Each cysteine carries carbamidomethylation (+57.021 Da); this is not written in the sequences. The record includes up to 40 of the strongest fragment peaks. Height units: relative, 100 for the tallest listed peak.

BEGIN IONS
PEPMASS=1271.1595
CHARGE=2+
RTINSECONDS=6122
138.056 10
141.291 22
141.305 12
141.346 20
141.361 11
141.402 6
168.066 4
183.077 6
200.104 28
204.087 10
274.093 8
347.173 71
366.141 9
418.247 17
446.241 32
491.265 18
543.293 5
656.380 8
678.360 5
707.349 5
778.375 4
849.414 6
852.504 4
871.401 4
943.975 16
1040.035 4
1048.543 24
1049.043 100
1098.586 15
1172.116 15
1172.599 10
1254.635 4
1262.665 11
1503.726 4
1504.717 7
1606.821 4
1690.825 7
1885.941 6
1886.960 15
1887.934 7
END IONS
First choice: AQFVPLPVSVSVEFAVAATDCIAK with a sodium ion in place of a proton (+21.982 Da); the site is not settled (tentative)
Precursor neutral mass: 2540.304 Da
Matched peaks: {"183.08": "b2-NH3", "200.10": "b2", "347.17": "b3", "418.25": "a4", "446.24": "b4", "491.27": "y4", "543.29": "b5", "656.38": "b6", "707.35": "y6", "778.38": "y7", "849.41": "y8", "852.50": "b8", "1040.04": "y20-NH3^2+", "1048.54": "y20^2+", "1262.67": "p-NH3^2+", "1503.73": "y14", "1504.72": "y14 13C", "1885.94": "y18"}

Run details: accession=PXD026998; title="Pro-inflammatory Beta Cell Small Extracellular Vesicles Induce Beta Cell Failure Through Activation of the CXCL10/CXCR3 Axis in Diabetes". Species of origin: Mus musculus. The sample: strain: MIN6; material: small extracellular vesicles from beta cells. Protease for the digest: trypsin. The instrument was Orbitrap Fusion Lumos, and the fragmentation method was HCD.